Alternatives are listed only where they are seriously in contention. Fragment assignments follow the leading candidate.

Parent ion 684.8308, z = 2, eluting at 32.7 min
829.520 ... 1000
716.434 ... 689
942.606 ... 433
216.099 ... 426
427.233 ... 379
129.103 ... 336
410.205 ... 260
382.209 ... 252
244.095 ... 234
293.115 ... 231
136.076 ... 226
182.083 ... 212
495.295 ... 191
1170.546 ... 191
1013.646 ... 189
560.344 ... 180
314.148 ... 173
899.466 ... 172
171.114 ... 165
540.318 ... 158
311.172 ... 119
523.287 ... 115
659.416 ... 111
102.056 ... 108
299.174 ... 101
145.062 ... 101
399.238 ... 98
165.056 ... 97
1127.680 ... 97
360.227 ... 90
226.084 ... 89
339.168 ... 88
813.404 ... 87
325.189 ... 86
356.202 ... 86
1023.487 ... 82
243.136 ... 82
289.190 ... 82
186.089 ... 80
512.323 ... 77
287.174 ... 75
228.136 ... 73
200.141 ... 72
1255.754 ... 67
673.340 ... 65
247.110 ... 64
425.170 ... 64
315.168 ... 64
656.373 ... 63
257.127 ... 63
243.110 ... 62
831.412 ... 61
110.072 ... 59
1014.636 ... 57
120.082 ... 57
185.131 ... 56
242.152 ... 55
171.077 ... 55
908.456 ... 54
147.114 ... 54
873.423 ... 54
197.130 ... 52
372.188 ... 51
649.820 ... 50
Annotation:
216.099  b3+
293.115  y2-H2O+
136.076  imm. Y
182.083  y1+
1170.546  b13-NH3+
102.056  imm. E
145.062  b2+
813.404  b10-H2O+
287.174  a4+
673.340  b8+
425.170  y3+
315.168  b4+
831.412  b10+
372.188  b5+
Proposed peptide: SGAVGMGLSAINEY
ID confidence: very high
Chemical formula: C58H93N15O21S
Calculated mass: 1367.6391 Da
Error: +5.8 ppm
Bond coverage: 8 of 13
Protein: Adenylyl-sulfate reductase (DEACI_0465, A0A8S0XAH9)
Location: 52-65
Measured neutral mass: 1367.647 Da
Cleavage: one end was not made by the enzyme
Order not fixed by the main ion series: S1-G2, M6-L8, S9-A10, N12-E13

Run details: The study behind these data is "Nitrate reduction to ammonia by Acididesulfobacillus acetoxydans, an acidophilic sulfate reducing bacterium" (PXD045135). The biological source of the sample is Acididesulfobacillus acetoxydans. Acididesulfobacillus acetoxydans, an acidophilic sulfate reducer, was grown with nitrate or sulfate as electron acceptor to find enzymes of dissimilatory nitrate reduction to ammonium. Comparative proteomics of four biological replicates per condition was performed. Sample details: strain: DSM 29876; material: cells; medium: anoxic basal medium with glycerol and yeast extract; time: mid-exponential phase; treatment: sulfate as electron acceptor (20 mM sulfate). Digested with trypsin. Spectra were acquired by HCD fragmentation; the instrument was Orbitrap Exploris 480.